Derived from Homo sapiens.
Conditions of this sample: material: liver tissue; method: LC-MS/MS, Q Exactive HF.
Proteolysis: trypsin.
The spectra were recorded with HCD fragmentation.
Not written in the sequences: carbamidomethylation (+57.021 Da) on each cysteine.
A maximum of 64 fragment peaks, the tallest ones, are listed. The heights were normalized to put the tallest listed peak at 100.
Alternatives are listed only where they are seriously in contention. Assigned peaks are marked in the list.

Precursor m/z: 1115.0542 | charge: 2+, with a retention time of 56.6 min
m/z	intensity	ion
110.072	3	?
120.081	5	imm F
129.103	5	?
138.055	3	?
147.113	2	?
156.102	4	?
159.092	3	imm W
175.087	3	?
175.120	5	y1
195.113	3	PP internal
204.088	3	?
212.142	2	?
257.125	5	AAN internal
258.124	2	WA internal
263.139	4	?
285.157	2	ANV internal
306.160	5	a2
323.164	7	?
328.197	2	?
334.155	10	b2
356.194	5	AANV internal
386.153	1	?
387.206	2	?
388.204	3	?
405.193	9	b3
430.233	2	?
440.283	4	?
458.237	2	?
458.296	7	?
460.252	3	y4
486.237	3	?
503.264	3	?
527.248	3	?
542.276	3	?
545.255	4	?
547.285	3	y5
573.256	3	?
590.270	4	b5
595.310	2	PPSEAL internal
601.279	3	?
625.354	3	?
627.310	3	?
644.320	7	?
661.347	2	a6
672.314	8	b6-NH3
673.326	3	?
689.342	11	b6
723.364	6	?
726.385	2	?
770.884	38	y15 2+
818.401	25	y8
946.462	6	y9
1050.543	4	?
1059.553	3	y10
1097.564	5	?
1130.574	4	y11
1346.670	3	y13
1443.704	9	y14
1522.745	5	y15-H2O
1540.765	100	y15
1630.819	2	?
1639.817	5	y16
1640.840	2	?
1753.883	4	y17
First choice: FWAANVPPSEALQPSSSPSTR [99%]
Mods: none
Protein: Arf-GAP with Rho-GAP domain, ANK repeat and PH domain-containing protein 1 (ARAP1, Q96P48)
Protein's organism: Homo sapiens